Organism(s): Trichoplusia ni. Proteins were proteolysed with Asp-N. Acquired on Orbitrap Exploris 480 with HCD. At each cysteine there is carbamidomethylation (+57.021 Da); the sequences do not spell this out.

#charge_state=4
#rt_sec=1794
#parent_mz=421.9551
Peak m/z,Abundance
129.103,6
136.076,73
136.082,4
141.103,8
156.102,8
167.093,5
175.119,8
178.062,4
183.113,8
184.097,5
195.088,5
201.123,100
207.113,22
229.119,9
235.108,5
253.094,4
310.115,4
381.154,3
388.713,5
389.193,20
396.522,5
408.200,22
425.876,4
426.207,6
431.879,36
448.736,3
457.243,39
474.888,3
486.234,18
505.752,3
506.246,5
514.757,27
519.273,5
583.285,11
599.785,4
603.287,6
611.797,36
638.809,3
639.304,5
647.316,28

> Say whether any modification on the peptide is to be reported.
No, none.

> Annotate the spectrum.
y1 +R: 175.119
y5: 519.273
y7++ +TR: 388.713
y8++ +H: 457.243
y9++ +D: 514.757
y10++ +H: 583.285
y10+++: 389.193
y11++ +G: 611.797
y11+++: 408.200
y12++ +A: 647.316
y12+++: 431.879
y13+++ +Y: 486.234
b2 +DL: 229.119
y9-H2O++: 505.752
y9-NH3++: 506.246
y11-NH3++: 603.287
a2: 201.123
int(GH-CO): 167.093
int(GH): 195.088
int(YA-CO): 207.113
int(YA): 235.108
int(HD): 253.094
int(GHD): 310.115
int(AGHD): 381.154
imm. Y: 136.076

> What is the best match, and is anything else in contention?
DLYAGHDHTRMAAAR (prob. 99%)